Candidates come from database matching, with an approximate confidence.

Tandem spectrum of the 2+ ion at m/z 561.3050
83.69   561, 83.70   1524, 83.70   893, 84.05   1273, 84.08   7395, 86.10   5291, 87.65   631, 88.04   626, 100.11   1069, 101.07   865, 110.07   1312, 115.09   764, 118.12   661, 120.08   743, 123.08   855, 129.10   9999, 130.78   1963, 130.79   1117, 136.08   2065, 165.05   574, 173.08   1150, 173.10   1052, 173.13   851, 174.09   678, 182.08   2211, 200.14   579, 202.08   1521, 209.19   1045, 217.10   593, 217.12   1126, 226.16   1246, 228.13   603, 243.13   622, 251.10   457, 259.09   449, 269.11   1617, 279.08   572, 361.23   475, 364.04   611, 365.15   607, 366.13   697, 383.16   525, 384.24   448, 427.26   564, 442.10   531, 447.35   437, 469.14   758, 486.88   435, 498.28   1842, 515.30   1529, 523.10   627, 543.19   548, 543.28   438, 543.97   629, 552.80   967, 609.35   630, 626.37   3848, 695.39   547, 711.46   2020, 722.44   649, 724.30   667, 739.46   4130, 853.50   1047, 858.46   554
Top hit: RLNNKINSY
Chance of being right: 0.99
Modified residues: none | Molecular formula: C48H80N16O15 | Mass error: -3.1 ppm | Explained intensity: 44% | Cleavages seen: 6 of 8 | Precursor neutral mass: 1120.595 Da
Ion assignments: 84.08: K-NH3 immonium | 86.10: L/I immonium | 136.08: Y immonium | 182.08: y1 | 251.10: y2-H2O | 269.11: y2 | 361.23: b6-H2O^2 | 365.15: y3-H2O | 366.13: y3-NH3 | 383.16: y3 | 384.24: b3 | 427.26: b7^2 | 498.28: b4 | 552.80: parent-NH3^2 | 609.35: b5-NH3 | 626.37: b5 | 711.46: a6 | 739.46: b6 | 853.50: b7

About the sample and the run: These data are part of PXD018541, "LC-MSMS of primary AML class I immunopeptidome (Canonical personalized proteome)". The material is from Homo sapiens. The spectra come from peptides that were not subjected to protease digestion. The mass spectrometer was Q Exactive HF.